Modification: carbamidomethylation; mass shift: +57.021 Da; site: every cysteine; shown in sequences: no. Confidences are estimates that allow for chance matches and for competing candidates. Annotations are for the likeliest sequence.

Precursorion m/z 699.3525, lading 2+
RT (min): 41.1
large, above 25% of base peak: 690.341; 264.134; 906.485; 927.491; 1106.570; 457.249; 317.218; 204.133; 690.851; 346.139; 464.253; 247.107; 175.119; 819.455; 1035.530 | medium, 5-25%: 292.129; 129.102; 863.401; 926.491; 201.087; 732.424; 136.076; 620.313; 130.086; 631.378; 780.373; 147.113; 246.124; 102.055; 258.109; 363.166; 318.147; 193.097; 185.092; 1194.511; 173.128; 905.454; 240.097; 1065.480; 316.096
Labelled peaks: 102.055 = immonium E, 129.102 = y1-H2O, 130.086 = y1-NH3, 136.076 = immonium Y, 147.113 = y1, 201.087 = internal-AE, 204.133 = y2, 264.134 = a2, 292.129 = b2, 317.218 = y3, 346.139 = b3-NH3, 363.166 = b3, 631.378 = y7, 690.341 = parent-H2O^2+, 732.424 = y8, 819.455 = y9, 906.485 = y10, 1035.530 = y11, 1106.570 = y12
Proposed peptide: QYAESSTSAGVLGK (0.99)
Monoisotopic mass: 1396.6834 Da | Mass error: +5.0 ppm | Neutral mass: 1396.690 Da

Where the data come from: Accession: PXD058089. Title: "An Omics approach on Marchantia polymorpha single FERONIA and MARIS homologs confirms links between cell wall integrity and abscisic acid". Sampled organism(s): Marchantia polymorpha. Proteins were digested with trypsin. Precursors were fragmented using HCD; instrument: Q Exactive Plus.